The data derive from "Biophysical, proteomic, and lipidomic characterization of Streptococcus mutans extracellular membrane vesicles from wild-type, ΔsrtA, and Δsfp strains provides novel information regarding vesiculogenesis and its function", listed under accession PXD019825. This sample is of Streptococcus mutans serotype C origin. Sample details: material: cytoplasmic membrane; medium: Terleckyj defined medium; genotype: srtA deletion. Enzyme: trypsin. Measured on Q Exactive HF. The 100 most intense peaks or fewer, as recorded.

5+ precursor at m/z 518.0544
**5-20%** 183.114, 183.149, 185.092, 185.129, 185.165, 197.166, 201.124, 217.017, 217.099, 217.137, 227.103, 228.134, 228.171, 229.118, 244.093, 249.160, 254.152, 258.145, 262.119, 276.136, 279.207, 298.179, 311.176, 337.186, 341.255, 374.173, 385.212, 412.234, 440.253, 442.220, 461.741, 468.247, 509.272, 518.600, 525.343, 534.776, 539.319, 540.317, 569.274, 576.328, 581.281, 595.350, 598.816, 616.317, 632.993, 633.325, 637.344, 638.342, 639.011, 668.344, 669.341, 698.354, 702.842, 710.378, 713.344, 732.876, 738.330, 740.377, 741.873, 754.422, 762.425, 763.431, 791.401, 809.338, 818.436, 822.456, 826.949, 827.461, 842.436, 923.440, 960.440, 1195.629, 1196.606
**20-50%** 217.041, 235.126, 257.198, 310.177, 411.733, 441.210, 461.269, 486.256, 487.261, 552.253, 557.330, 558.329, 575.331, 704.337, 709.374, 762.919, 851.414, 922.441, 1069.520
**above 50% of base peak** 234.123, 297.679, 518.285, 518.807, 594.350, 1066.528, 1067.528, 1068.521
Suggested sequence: EGLMTTIHAYTGDQM(ox)VLDGPHRK (85%)
Modifications: oxidation on M15
Formula: C110H176N32O36S2
Calculated mass: 2585.2366 Da
Error: -0.4 ppm
Matched intensity: 18%
Cleavages seen: 7 of 22
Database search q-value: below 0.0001
Taxon: Streptococcus mutans
Order not shown by the fragments: E1-H8, A9-D13, G19-K23
Identified fragments:
| m/z | ion |
|---|---|
| 297.679 | y5++ |
| 298.179 | y5++ M+1 |
| 411.733 | y7++ |
| 412.234 | y7++ M+1 |
| 442.220 | b8++ |
| 461.269 | y8++ |
| 534.776 | y9++ |
| 594.350 | y5 |
| 595.350 | y5 M+1 |
| 598.816 | y10++ |
| 709.374 | y6 |
| 710.378 | y6 M+1 |
| 822.456 | y7 |
| 1196.606 | y10 |
Probable co-eluting peptide: VKIDTINFQTVKKPETAVQMYK/5 at m/z 517.09, with b2 228.171, y2 310.177, b3 341.255, b5 557.330, y4 569.274, y5 668.344, y9 1066.528